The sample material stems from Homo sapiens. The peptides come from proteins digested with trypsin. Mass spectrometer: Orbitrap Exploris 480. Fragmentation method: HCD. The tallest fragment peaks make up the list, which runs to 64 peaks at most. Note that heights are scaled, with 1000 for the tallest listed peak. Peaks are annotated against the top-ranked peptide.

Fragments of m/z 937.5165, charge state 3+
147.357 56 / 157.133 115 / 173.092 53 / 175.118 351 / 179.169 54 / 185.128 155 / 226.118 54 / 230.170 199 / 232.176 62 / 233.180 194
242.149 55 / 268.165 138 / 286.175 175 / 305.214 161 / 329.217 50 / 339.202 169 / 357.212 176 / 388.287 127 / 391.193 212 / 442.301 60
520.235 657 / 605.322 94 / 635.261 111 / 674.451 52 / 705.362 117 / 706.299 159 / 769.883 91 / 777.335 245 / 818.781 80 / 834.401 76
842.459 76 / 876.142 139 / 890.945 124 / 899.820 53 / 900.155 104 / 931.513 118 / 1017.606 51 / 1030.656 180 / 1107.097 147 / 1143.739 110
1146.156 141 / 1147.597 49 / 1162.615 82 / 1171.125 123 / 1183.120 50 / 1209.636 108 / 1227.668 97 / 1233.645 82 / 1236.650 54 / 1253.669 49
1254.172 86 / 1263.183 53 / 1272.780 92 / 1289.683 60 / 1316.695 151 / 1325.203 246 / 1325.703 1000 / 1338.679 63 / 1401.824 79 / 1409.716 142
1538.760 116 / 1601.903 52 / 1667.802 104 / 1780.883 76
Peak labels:
- 157.133: a2
- 173.092: internal-AT
- 175.118: y1
- 185.128: b2
- 242.149: internal-LQ
- 268.165: b3-H2O
- 286.175: b3
- 305.214: cleaved tag
- 329.217: a4
- 339.202: b4-H2O
- 357.212: b4
- 391.193: y3
- 520.235: y4
- 605.322: y8^2+
- 635.261: y5
- 674.451: internal-LQK(tmtpro)
- 705.362: y10^2+
- 706.299: y6
- 769.883: y11^2+
- 777.335: y7
- 834.401: y12^2+
- 842.459: y17^3+
- 876.142: y18^3+
- 890.945: y13^2+
- 899.820: y19^3+
- 900.155: y19^3+ M+1
- 931.513: precursor-H2O^3+
- 1017.606: b13^2+
- 1030.656: b7
- 1107.097: y14^2+
- 1143.739: b8
- 1146.156: b16^2+
- 1162.615: y15-NH3^2+
- 1171.125: y15^2+
- 1209.636: y8
- 1227.668: y16^2+
- 1263.183: y17^2+
- 1272.780: b9
- 1338.679: y9
- 1401.824: b10
- 1409.716: y10
- 1538.760: y11
- 1601.903: b12
- 1667.802: y12
- 1780.883: y13
Match: LATALQK(tmtpro)LEEAEK(tmtpro)AADESER
P(correct): 0.99
Other candidates: -
Matched intensity: 68%
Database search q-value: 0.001
Measured neutral mass: 2809.528 Da